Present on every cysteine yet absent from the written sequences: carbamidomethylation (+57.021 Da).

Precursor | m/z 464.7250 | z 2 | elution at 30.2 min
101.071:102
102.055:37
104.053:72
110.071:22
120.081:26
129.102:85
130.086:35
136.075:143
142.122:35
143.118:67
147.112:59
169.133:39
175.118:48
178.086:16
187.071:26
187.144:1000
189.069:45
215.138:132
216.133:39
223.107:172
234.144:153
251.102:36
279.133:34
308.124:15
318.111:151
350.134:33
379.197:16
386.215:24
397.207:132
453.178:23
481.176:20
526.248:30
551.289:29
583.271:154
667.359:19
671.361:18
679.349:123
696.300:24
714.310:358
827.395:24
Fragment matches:
a2	187.144
y6	714.310
int(YS-CO)	223.107
y5	583.271
y2	234.144
int(MGE)	318.111
Y immonium	136.075
b2	215.138
y3	397.207
y1-H2O	129.102
M immonium	104.053
y1	147.112
int(MG)	189.069
y2-H2O	216.133
E immonium	102.055
int(YS)	251.102
y1-NH3	130.086
int(GEY)	350.134
y4	526.248
int(GE)	187.071
y7	827.395
y6-H2O	696.300
int(MGEY)	481.176
y3-H2O	379.197
Top candidate: TLMGEYSK (prob. 99%)
Elemental formula: C40H65N9O14S; Monoisotopic mass: 927.4372 Da; Precursor mass error: -1.9 ppm; Share of listed intensity explained: 82%; Measured neutral mass: 927.435 Da; Residues the ladder does not order: none

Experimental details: The digestion used trypsin. Source instrument: Q Exactive.